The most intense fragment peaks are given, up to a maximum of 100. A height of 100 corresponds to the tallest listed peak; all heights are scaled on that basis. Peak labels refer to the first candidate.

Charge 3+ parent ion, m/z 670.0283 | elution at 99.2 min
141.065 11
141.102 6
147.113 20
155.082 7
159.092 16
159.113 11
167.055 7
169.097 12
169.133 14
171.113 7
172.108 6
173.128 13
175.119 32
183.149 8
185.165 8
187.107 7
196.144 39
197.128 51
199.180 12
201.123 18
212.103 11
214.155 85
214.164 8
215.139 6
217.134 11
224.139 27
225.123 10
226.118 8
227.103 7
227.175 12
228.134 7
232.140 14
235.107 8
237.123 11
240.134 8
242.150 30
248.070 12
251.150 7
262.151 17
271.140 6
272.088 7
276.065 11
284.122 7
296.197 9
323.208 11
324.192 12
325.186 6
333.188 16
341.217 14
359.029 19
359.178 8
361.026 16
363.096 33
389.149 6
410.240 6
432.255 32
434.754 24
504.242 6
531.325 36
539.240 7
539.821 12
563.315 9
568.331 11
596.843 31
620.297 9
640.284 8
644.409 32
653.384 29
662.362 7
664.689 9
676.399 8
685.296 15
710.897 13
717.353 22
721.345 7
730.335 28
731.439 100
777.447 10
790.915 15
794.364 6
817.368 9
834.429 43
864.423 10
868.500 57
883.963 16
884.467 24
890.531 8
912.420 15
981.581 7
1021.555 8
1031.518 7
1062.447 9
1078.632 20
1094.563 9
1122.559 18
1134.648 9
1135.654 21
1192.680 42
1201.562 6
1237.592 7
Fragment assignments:
175.12,y1
232.14,y2
333.19,y3
432.26,y4
531.33,y5
644.41,y6
731.44,y7
868.50,y8
434.75,y8²⁺
981.58,y9
1078.63,y10
539.82,y10²⁺
1135.65,y11
568.33,y11²⁺
1192.68,y12
596.84,y12²⁺
653.38,y13²⁺
710.90,y14²⁺
790.92,y15²⁺
834.43,y16²⁺
883.96,y17²⁺
242.15,b2
341.22,b3
224.14,b2-H2O
225.12,b2-NH3
323.21,b3-H2O
324.19,b3-NH3
410.24,b4-H2O
685.30,b6-H2O
912.42,b9-H2O
1122.56,b11-H2O
214.16,a2
155.08,int(GP)
159.11,int(VS-CO)
169.10,int(VS-H2O)
171.11,int(LG)
173.13,int(SL-CO)
187.11,int(VS)
201.12,int(SL)
212.10,int(GGP)
228.13,int(LGG)
248.07,int(SC(cam))
251.15,int(LH)
276.07,int(C(cam)D)
325.19,int(LGGP)
363.10,int(SC(cam)D)
389.15,int(C(cam)DL)
884.47,y17²⁺ iso1
Top hit: QLVSC(cam)DLGGPLHSLVVTGR - 0.99
Mods: carbamidomethylation on C5
Calculated mass: 2007.0571 Da
Matched intensity: 64%
Cleavages seen: 17 of 18
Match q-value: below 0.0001
Source protein: diphthine methyl ester synthase (dph5, A0A8P4FZE2)
Residues: 239-257
Taxon: Dicentrarchus labrax
Residues the ladder does not order: Q1-L2

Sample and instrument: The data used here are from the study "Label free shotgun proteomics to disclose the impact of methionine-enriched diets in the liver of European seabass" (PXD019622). Species: Dicentrarchus labrax. The sample: material: liver; time: 85 days of feeding. The sample was digested using trypsin. Spectra from Q Exactive.